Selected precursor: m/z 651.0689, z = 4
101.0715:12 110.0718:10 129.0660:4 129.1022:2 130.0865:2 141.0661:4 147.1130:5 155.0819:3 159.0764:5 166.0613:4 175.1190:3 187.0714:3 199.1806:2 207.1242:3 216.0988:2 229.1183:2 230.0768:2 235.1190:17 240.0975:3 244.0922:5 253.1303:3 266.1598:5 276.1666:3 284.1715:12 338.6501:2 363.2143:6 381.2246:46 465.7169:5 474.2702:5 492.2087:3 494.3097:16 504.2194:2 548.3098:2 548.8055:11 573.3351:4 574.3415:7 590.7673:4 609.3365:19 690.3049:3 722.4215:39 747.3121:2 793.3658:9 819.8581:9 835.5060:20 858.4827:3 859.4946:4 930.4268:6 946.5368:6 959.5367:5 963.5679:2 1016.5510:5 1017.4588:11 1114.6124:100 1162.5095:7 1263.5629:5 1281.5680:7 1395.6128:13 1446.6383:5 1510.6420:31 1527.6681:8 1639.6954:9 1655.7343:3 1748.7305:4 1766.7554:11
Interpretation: RGMM(ox)TTVHSYTNDQQILDLPHK (prob. 0.55) / RGM(ox)MTTVHSYTNDQQILDLPHK (prob. 0.40)
Localization is not certain.
Neutral mass: 2600.246 Da
Fragment assignments (first sequence): 381.2246 [y3] | 722.4215 [y6] | 1510.6420 [b13] | 835.5060 [y7] | 609.3365 [y5] | 235.1190 [internal PH] | 494.3097 [y4] | 1395.6128 [b12] | 101.0715 [imm. Q] | 284.1715 [y2] | 1766.7554 [b15] | 1017.4588 [b9] | 110.0718 [imm. H] | 793.3658 [b7] | 819.8581 [b14 2+] | 1162.5095 [b10-H2O] | 1281.5680 [b11] | 363.2143 [y3-H2O] | 930.4268 [b8] | 946.5368 [y8-NH3] | 1263.5629 [b11-H2O] | 266.1598 [y2-H2O] | 1446.6383 [b13-CH4SO] | 465.7169 [b8 2+] | 244.0922 [internal DQ] | 147.1130 [y1] | 1748.7305 [b15-H2O] | 590.7673 [b10 2+] | 207.1242 [internal PH-CO] | 492.2087 [b4] | 338.6501 [b6-H2O 2+] | 963.5679 [y8] | 229.1183 [internal LD] | 504.2194 [b13 3+] | 129.1022 [y1-H2O] | 230.0768 [internal ND] | 747.3121 [b13-NH3 2+] | 216.0988 [internal TN] | 130.0865 [y1-NH3]

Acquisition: The origin of the sample is Bacillus subtilis subsp. subtilis str. 168. Protease for the digest: trypsin. Instrument: Q Exactive.